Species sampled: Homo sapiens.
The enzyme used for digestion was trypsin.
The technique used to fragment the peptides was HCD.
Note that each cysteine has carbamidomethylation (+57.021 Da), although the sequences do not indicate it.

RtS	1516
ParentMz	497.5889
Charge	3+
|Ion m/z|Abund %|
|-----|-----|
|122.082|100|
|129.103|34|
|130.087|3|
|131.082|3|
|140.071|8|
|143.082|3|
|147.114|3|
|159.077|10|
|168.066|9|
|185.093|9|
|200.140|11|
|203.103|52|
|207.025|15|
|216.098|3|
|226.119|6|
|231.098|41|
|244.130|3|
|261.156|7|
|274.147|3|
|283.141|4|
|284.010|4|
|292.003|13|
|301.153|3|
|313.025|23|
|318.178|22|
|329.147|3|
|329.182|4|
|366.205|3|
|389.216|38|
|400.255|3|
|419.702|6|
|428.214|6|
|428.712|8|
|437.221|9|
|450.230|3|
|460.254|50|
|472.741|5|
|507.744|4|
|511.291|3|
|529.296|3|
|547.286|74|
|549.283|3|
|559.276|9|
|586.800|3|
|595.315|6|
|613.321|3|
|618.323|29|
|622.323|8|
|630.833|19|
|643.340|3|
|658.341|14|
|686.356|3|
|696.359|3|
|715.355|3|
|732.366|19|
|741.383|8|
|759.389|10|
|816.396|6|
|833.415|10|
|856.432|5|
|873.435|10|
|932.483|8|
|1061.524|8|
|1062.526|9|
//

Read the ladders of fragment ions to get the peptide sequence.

Precursor m/z 497.5889, charge 3+, neutral mass 1489.745 Da.

Stepping through the y ions from the C-terminus, beginning from water plus a proton (19.018):
y1 147.114: +128.096 = K
y2 261.156: +114.042 = N
y3 318.178: +57.022 = G
y4 389.216: +71.038 = A
y5 460.254: +71.038 = A
y6 547.286: +87.032 = S
y7 618.323: +71.037 = A
y8 732.366: +114.043 = N
y9 833.415: +101.049 = T
y10 932.483: +99.068 = V
y11 1061.524: +129.041 = E
What remains between the final y ion and the whole peptide (MH+)? 429.23 = an unread stretch

Here is the b series, read from the N-terminus and starting from a proton (1.007):
b2 231.098: +230.091 = possibly E + T, or M + V
b? 559.276: +328.178 = an unread stretch
b? 658.341: +99.065 = V
b? 759.389: +101.048 = T
b? 873.435: +114.046 = N

Given the precursor mass, the b ion at 231.098 and the y ion at 1061.524 break bonds that are 199.14 apart: possibly A + K

The steps fix [230.091 Da][199.14 Da]EVTNASAAGNK, where a mass stands for residues that they leave open.

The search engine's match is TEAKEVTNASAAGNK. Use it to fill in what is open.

- TE: calculated 230.090, observed 230.091
- AK: calculated 199.132, observed 199.14
Whole peptide: calculated 1489.737 Da, measured 1489.745.

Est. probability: 0.99
Fragment ions: {"y1-18": 129.103, "y1-17": 130.087, "y2^2+": 131.082, "internal AA": 143.082, "y1": 147.114, "internal AS": 159.077, "internal AK": 200.140, "a2": 203.103, "internal TN": 216.098, "b2": 231.098, "y2-17": 244.130, "y2": 261.156, "y6^2+": 274.147, "y3-17": 301.153, "y3": 318.178, "internal EAK": 329.182, "y4": 389.216, "b8-18^2+": 428.214, "b8-17^2+": 428.712, "b8^2+": 437.221, "y5": 460.254, "b9^2+": 472.741, "b10-17^2+": 507.744, "y6": 547.286, "b5": 559.276, "y12-17^2+": 586.800, "y12^2+": 595.315, "y7": 618.323, "y13-17^2+": 622.323, "y13^2+": 630.833, "b6": 658.341, "y14-18^2+": 686.356, "y8": 732.366, "b7-18": 741.383, "b7": 759.389, "y9-17": 816.396, "y9": 833.415, "b8": 873.435, "y10": 932.483, "y11": 1061.524, "y11 13C": 1062.526}